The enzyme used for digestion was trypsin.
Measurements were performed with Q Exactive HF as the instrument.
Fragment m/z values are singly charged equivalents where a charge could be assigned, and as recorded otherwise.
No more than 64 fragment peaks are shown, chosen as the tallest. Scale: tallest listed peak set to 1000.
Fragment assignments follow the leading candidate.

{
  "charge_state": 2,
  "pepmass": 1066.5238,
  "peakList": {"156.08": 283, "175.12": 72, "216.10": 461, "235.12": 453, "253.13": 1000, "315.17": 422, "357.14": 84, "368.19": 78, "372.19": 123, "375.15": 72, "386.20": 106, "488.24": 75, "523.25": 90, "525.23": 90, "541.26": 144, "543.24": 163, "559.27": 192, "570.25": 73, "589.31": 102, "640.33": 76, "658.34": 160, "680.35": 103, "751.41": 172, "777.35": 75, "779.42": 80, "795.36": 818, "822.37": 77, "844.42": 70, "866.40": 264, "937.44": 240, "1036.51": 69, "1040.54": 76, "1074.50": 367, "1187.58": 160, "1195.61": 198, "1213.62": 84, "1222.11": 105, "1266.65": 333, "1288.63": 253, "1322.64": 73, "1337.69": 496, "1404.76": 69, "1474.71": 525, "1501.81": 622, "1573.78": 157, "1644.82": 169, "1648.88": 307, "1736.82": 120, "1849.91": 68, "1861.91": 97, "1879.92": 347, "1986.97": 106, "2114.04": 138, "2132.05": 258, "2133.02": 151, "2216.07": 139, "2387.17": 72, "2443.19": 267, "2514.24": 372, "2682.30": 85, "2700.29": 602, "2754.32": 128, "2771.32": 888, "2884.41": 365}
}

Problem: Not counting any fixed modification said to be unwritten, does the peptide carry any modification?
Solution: No, nothing to report.

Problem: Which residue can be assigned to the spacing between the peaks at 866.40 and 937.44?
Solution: Taking the difference yields 71.04, in agreement with alanine (A), residue mass 71.04.

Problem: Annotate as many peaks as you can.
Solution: 156.08 [y1]; 235.12 [y2-18]; 253.13 [y2]; 357.14 [b4-18]; 375.15 [b4]; 488.24 [b5]; 541.26 [b6-18]; 543.24 [internal PGATSE]; 559.27 [b6]; 570.25 [y5]; 589.31 [b11-18^2]; 640.33 [b7-18]; 658.34 [b7]; 777.35 [y8-18]; 795.36 [y8]; 844.42 [b8]; 866.40 [y9]; 937.44 [y10]; 1040.54 [b10-18]; 1074.50 [y11]; 1187.58 [y12]; 1195.61 [b11]; 1266.65 [b12]; 1288.63 [y13]; 1337.69 [b13]; 1474.71 [y14]; 1573.78 [y15]; 1644.82 [y16]; 1861.91 [b19-18]; 1879.92 [b19]; 2132.05 [prec]

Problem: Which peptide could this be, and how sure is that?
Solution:
* GSTELAVWTLHAAPGATSEPH | 0.99

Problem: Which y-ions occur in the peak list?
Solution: y1, y2, y5, y8, y9, y10, y11, y12, y13, y14, y15 and y16.

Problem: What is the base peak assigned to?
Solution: Identity of m/z 253.13: y2 - the last 2 residues (PH), charge 1+.

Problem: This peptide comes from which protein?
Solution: Cupin domain protein (SRIMR7_40195, A0ABY3ZIZ9), residues 28 to 48.

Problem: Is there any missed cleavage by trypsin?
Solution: No, none.